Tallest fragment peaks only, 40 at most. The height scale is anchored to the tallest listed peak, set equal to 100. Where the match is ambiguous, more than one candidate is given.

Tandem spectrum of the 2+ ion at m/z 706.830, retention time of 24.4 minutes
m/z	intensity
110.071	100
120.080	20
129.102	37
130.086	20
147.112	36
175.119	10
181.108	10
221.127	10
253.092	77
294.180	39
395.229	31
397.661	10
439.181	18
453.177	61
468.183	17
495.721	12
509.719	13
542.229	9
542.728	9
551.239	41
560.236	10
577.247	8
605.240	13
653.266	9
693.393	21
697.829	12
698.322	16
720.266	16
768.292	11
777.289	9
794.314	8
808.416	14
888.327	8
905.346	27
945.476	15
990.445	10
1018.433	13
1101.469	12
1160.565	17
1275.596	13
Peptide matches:
- HDTNHDGQITFK (prob. 99%)
Formula: C60H89N19O21
Monoisotopic mass: 1411.6480 Da
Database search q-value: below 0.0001
From protein: SLC25A23S (MEDL_18831, A0A8S3RCR9)
Protein positions: 62-73
Protein's organism: Mytilus edulis
Precursor neutral mass: 1411.645 Da
Peak annotations:
  110.071 immonium H
  253.092 b2
  453.177 b8^2+
  551.239 b10-18^2+
  294.180 y2
  129.102 y1-18
  147.112 y1
  395.229 y3
  905.346 b8
  693.393 y6
  120.080 immonium F
  130.086 y1-17
  468.183 b4
  1160.565 y10
  720.266 b6
  698.322 parent-17^2+
  945.476 y8
  808.416 y7
  605.240 b5
  1018.433 b9
  1275.596 y11
  509.719 b9^2+
  697.829 parent-18^2+
  1101.469 b10-18
  777.289 b7
  888.327 b8-17
  577.247 a5

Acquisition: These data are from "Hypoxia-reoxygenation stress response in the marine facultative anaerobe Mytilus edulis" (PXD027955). The sample under study is from Mytilus edulis. Recorded for this sample: material: digestive gland mitochondria; extract: phosphoprotein enrichment; treatment: hypoxia-reoxygenation (10 min anoxia, 15 min reoxygenation). The proteins underwent trypsin digestion. Source instrument: Q Exactive.